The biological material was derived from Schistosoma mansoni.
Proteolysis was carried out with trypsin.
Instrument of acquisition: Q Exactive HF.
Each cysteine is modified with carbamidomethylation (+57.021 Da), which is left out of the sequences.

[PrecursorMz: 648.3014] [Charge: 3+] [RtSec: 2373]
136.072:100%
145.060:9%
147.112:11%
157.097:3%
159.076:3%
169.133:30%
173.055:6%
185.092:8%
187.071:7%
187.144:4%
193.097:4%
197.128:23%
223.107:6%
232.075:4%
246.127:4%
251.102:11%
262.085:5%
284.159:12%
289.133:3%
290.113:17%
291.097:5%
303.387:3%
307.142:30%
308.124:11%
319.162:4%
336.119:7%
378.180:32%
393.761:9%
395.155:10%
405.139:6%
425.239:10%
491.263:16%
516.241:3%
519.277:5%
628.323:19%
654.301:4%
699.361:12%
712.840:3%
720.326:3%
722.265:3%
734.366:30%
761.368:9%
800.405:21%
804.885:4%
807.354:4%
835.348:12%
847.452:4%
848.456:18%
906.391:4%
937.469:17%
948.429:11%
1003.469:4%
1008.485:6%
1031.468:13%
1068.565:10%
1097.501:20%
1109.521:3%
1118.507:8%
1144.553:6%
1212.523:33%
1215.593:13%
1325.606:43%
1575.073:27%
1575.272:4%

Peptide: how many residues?
It has 17 residues.

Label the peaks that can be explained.
| m/z | ion |
|---|---|
| 147.112 | y1 |
| 307.142 | y2 |
| 378.180 | y3 |
| 491.263 | y4 |
| 628.323 | y5 |
| 699.361 | y6 |
| 800.405 | y7 |
| 937.469 | y8 |
| 1097.501 | y9 |
| 1212.523 | y10 |
| 1325.606 | y11 |
| 712.840 | y12++ |
| 761.368 | y13++ |
| 804.885 | y14++ |
| 289.133 | y2-H2O |
| 290.113 | y2-NH3 |
| 654.301 | y11-H2O++ |
| 405.139 | b4-NH3 |
| 284.159 | internal SPV |
| 308.124 | internal GYS |
| 425.239 | internal PVLD |

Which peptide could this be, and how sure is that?
#1 NGYSPVLDCHTAHIACK - very strong, 99%
Probably co-isolated: DATCLGSASLDGK [z=2] - b2 187.071, y3 319.162, y5 519.277, y8 734.366, y9 847.452